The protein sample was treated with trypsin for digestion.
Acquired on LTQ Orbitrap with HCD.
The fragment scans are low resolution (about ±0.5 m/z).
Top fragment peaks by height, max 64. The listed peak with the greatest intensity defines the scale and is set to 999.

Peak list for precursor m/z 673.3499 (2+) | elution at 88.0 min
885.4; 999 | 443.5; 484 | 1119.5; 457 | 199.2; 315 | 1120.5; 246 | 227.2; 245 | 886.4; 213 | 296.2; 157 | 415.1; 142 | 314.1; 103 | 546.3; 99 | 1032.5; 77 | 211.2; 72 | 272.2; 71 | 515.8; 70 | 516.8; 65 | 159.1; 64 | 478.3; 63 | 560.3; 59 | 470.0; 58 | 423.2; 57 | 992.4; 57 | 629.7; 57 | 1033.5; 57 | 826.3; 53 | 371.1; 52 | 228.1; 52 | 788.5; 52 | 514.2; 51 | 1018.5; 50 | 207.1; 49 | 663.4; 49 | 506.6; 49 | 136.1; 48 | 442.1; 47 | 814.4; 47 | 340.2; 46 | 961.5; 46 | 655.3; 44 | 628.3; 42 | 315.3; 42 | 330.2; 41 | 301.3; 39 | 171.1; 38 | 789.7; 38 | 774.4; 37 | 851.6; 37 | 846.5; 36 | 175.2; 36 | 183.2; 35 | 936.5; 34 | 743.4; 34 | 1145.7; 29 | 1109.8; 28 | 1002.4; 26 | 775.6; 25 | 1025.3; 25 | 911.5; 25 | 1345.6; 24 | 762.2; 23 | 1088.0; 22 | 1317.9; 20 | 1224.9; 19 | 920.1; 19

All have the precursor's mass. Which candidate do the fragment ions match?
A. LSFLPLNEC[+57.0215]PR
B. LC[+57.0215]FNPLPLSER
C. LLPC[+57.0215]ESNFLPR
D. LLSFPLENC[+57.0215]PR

D, namely LLSFPLENC[+57.0215]PR. Count the b and y ions that match: 6 for A, 2 for B, 7 for C and 12 for D.

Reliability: 0.99
Marked peaks: 175.2: y1+; 199.2: a2+; 227.2: b2+; 272.2: y2+; 296.2: b3-H2O+; 314.1: b3+; 415.1: y3-NH3+; 443.5: y7++; 546.3: y4+; 560.3: y9++; 885.4: y7+; 886.4: y7+ isotope; 1032.5: y8+; 1033.5: y8+ isotope; 1119.5: y9+; 1120.5: y9+ isotope